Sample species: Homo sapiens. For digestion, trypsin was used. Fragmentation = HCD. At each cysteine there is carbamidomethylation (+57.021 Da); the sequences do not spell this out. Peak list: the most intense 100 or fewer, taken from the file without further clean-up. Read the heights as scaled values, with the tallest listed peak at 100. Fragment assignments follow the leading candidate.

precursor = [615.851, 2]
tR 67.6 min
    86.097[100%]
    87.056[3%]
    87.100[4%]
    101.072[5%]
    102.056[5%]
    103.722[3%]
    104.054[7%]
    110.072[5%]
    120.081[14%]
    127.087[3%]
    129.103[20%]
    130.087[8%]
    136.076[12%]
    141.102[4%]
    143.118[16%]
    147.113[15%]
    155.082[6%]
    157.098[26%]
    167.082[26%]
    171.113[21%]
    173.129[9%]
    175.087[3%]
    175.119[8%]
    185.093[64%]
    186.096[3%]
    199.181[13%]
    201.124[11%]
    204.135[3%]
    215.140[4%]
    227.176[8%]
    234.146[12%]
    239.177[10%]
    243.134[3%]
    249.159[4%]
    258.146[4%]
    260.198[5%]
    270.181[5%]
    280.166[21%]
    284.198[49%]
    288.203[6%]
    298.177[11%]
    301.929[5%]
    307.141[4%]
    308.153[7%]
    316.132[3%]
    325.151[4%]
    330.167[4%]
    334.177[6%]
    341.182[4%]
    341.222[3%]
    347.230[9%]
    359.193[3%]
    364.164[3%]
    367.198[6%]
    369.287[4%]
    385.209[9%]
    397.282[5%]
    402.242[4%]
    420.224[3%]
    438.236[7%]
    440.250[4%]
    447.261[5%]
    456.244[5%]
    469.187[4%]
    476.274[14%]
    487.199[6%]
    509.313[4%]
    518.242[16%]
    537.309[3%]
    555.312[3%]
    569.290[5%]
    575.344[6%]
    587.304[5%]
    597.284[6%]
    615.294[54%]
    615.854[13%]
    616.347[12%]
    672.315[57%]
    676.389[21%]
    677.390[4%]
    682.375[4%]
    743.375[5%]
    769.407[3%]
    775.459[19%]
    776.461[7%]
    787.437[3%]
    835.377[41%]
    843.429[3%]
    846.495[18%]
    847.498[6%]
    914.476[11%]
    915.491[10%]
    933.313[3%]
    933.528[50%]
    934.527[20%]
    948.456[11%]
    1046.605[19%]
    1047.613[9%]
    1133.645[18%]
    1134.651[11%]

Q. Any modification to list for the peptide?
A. No, there is none to report.

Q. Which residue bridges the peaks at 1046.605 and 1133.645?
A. The step is 87.040; serine (S) has residue mass 87.032 and matches it.

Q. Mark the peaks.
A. 147.113 y1 +K, 234.146 y2 +S, 347.230 y3 +L, 476.274 y4 +E, 575.344 y5 +V, 676.389 y6 +T, 775.459 y7 +V, 846.495 y8 +A, 933.528 y9 +S, 1046.605 y10 +I, 1133.645 y11 +S, 185.093 b2 +PS, 298.177 b3 +I, 385.209 b4 +S, 456.244 b5 +A, 555.312 b6 +V, 129.103 y1-18, 130.087 y1-17, 167.082 b2-18, 280.166 b3-18, 367.198 b4-18, 438.236 b5-18, 537.309 b6-18, 157.098 a2, 270.181 a3, 615.854 precursor^2, 143.118 internal-AV-28, 171.113 internal-AV, 173.129 internal-SI-28, 201.124 internal-SI, 215.140 internal-EL-28, 243.134 internal-EL, 258.146 internal-SAV, 330.167 internal-TVE, 359.193 internal-SISA, 86.097 L/I immonium, 102.056 E immonium, 87.100 L/I immonium iso1, 186.096 b2 iso1, 677.390 y6 iso1, 776.461 y7 iso1, 847.498 y8 iso1, 934.527 y9 iso1, 1047.613 y10 iso1, 1134.651 y11 iso1

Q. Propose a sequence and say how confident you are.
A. PSISAVTVELSK
P(correct): 0.99

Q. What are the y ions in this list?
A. y1, y2, y3, y4, y5, y6, y7, y8, y9, y10 and y11.